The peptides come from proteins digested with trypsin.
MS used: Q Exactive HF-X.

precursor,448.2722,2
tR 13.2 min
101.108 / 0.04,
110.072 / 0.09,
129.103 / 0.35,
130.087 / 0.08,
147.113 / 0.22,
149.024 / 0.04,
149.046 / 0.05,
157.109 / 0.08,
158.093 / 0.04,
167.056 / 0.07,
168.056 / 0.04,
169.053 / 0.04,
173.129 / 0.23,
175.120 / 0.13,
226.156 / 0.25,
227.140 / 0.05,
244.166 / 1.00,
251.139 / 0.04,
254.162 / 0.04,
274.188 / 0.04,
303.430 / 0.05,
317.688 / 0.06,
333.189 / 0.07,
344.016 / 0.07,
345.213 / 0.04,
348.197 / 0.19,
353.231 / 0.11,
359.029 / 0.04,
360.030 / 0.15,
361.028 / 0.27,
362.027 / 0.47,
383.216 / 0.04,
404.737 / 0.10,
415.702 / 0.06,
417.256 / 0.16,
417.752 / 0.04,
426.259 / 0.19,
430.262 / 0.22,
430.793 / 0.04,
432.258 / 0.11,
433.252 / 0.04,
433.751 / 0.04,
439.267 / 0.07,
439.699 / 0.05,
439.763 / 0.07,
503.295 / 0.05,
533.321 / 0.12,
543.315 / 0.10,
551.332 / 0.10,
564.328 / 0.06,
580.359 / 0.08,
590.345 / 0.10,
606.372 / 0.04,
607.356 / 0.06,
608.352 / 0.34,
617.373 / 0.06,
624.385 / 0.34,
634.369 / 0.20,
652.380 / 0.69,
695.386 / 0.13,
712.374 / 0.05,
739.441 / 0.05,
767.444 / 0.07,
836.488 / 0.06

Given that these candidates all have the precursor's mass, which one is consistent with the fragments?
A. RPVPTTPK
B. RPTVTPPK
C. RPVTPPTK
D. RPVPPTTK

A: RPVPTTPK.

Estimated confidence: 0.99
Peak identities: 101.108: K immonium, 129.103: y(1)-H2O+, 130.087: y(1)-NH3+, 147.113: y(1)+, 226.156: y(2)-H2O+, 227.140: y(2)-NH3+, 244.166: y(2)+, 254.162: b(2)+, 317.688: b(6)-H2O++, 345.213: y(3)+, 353.231: b(3)+, 439.267: precursor-H2O++, 439.763: precursor-NH3++, 533.321: b(5)-H2O+, 543.315: y(5)+, 551.332: b(5)+, 624.385: a(6)+, 634.369: b(6)-H2O+, 652.380: b(6)+, 739.441: y(7)+